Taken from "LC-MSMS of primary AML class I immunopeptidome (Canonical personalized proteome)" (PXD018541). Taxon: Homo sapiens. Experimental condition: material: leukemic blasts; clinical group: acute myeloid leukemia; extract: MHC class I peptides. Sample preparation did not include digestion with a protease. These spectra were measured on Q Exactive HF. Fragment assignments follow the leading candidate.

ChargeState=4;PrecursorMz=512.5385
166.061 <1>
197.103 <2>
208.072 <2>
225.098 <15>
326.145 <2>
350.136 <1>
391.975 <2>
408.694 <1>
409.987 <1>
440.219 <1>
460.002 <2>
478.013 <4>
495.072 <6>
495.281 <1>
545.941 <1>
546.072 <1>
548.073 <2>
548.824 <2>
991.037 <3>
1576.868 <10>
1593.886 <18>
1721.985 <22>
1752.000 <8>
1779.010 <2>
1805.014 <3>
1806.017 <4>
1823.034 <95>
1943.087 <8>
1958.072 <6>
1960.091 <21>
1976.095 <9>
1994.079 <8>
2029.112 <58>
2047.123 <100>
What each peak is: 1593.886 y13; 1721.985 y14 +K; 1823.034 y15 +T; 1960.091 y16 +H; 225.098 b2 +SH; 326.145 b3 +T; 1958.072 b16; 1576.868 y13-NH3; 1805.014 y15-H2O; 1806.017 y15-NH3; 197.103 a2; 2047.123 precursor
Proposed peptide: SHTKPYVRSKGRKFERA
Match confidence: 90%
Formula: C90H147N31O24
Monoisotopic mass: 2046.1235 Da
Precursor mass error: +0.7 ppm
Matched intensity: 70%
Neutral mass: 2046.125 Da